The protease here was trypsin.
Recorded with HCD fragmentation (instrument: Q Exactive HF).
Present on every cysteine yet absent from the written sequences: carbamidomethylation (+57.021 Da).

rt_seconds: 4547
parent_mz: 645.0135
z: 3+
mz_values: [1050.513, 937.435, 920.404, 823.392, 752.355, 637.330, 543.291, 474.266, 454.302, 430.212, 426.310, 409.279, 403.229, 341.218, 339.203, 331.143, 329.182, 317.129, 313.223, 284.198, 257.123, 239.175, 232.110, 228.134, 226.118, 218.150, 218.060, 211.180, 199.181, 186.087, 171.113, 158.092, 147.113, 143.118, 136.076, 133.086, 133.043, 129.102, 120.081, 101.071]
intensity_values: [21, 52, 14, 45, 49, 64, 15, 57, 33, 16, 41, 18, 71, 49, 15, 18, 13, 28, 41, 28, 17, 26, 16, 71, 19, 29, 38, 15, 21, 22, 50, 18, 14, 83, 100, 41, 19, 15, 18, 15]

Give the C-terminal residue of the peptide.
Lysine, K.

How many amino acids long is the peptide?
19 residues.

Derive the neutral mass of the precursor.
1932.019 Da, where the mass equals 3 times (m/z − 1.00728).

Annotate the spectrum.
147.113: y1 | 218.150: y2 | 403.229: y4 | 474.266: y5 | 637.330: y6 | 752.355: y7 | 823.392: y8 | 937.435: y9 | 1050.513: y10 | 171.113: b2 | 228.134: b3 | 341.218: b4 | 454.302: b5 | 129.102: y1-H2O | 329.182: y3-NH3 | 920.404: y9-NH3 | 143.118: a2 | 313.223: a4 | 426.310: a5 | 158.092: internal NA-CO | 186.087: internal NA | 218.060: internal GC | 257.123: internal AGQ | 284.198: internal LGL | 317.129: internal GCV | 331.143: internal IGC | 430.212: internal IGCV | 101.071: Imm-Q | 133.043: Imm-C(cam) | 136.076: Imm-Y

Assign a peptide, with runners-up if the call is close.
  GLGLLIGCVLNADYAGQAK (high, 99%)